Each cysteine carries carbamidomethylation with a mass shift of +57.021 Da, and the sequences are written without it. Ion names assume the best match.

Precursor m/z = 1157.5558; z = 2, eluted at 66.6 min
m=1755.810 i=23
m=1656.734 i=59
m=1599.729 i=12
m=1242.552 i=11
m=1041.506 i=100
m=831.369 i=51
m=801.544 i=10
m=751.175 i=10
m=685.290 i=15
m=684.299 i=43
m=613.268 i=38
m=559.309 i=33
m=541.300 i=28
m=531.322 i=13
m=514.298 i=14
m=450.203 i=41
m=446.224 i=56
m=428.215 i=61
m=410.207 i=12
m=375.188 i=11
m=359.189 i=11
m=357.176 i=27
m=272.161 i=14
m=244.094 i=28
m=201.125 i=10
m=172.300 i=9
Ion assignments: y3 = 450.203; y4 = 613.268; y5 = 684.299; y6 = 831.369; y8 = 1041.506; y13 = 1599.729; y14 = 1656.734; y15 = 1755.810; b4 = 375.188; b5 = 446.224; b6 = 559.309; y2-H2O = 272.161; b3-H2O = 244.094; b4-H2O = 357.176; b5-H2O = 428.215; b6-H2O = 541.300; int SL = 201.125
Sequence: SSSLALVGTNNNDPIFAYCE[+14.0157]K (strong)
Mass error: +1.0 ppm
Backbone bonds with an ion: 10 of 20
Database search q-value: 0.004
Stretches of unproven order: S1-L4, T9-D13, P14-I15, C19-K21

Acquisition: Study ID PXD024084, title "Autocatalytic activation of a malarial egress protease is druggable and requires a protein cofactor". The sample is from Plasmodium falciparum 3D7. The study examines how the malaria parasite egress protease SERA6 is activated at egress. Internally HA-tagged SERA6 (SERA6-mTAP) was immunoprecipitated from schizonts sampled over the course of egress. Coomassie-stained gel bands were analysed by peptide mapping to define the processed SERA6 species and co-purifying proteins. Conditions of this sample: material: schizonts (in human erythrocytes); extract: anti-HA immunoprecipitate, SDS-PAGE gel band; fraction: gel band I. Digest: trypsin. The instrument in this experiment was Orbitrap Fusion Lumos; ions were fragmented by HCD.